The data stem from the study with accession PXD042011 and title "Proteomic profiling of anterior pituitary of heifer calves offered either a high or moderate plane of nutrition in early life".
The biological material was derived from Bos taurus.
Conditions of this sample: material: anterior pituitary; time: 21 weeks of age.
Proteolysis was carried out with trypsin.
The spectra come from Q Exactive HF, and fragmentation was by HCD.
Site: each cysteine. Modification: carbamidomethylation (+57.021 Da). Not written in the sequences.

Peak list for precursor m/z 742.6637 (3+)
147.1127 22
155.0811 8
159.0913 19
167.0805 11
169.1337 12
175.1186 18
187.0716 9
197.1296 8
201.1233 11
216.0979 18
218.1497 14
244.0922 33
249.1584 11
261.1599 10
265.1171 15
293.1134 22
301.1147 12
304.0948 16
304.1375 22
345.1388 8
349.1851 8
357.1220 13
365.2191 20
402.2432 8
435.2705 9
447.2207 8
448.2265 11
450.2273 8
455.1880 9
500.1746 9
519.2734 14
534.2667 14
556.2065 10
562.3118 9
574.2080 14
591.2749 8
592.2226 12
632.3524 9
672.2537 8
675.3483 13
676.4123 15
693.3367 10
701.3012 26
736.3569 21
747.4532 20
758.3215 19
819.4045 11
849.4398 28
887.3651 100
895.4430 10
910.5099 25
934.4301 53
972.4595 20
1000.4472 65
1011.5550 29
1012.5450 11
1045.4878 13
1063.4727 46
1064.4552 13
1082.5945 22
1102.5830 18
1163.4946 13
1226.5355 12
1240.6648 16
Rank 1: RQDWDGELYEN(deam)GSFYFAK
Estimated probability: 99%
Other contenders: none in contention
Mods: deamidation on N11 | Chemical formula: C102H136N24O33 | Error: -0.4 ppm | Matched intensity: 40% | Bonds covered: 11 of 17 | Protein: N-acylneuraminate cytidylyltransferase (CMAS, Q3SZM5) | Position in protein: 204-221 | Protein's organism: Bos taurus | Measured neutral mass: 2224.969 Da | Order taken from the database: R1-D5, G12-S13, F14-Y15
Interpreted peaks: {"b(7)+": 887.3651, "b(8)+": 1000.4472, "y(8)+": 934.4301, "y(9)+": 1063.4727, "b(5)+": 701.3012, "y(1)+": 147.1127, "y(3)+": 365.2191, "a(8)+": 972.4595, "immonium W": 159.0913, "b(6)+": 758.3215, "y(2)+": 218.1497, "y(5)+": 675.3483, "y(10)+": 1226.5355, "y(2)-NH3+": 201.1233, "y(7)+": 819.4045}